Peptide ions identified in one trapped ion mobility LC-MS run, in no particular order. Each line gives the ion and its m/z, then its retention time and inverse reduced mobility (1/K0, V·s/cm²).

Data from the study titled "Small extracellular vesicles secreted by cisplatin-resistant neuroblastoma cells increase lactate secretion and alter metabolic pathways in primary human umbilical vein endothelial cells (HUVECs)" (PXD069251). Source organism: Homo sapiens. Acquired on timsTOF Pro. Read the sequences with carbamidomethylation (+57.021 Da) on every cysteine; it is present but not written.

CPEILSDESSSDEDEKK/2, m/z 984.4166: 16.1 min, 1/K0 1.184
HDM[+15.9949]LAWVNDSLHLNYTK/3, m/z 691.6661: 35.2 min, 1/K0 0.957
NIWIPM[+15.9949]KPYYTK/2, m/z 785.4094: 29.0 min, 1/K0 1.050
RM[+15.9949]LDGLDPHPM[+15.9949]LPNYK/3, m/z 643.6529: 25.6 min, 1/K0 0.914
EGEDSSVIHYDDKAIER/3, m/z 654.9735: 20.3 min, 1/K0 0.901
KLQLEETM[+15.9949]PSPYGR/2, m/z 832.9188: 20.7 min, 1/K0 1.070
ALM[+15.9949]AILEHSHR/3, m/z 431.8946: 14.7 min, 1/K0 0.724
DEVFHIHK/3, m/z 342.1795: 14.0 min, 1/K0 0.659
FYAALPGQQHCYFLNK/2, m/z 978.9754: 33.3 min, 1/K0 1.166
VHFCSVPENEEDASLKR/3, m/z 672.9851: 19.3 min, 1/K0 0.898
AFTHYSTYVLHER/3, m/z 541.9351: 20.6 min, 1/K0 0.826
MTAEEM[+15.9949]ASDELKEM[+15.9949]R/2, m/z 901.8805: 19.2 min, 1/K0 1.132
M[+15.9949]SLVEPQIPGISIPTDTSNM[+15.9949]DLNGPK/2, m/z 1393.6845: 45.5 min, 1/K0 1.369
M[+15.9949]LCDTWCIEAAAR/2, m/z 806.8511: 33.3 min, 1/K0 1.042
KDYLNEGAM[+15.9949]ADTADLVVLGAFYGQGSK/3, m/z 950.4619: 47.3 min, 1/K0 1.131
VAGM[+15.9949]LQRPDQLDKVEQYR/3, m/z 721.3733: 23.1 min, 1/K0 0.956
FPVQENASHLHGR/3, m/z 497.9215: 12.7 min, 1/K0 0.791
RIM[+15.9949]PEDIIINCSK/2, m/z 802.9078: 27.0 min, 1/K0 1.050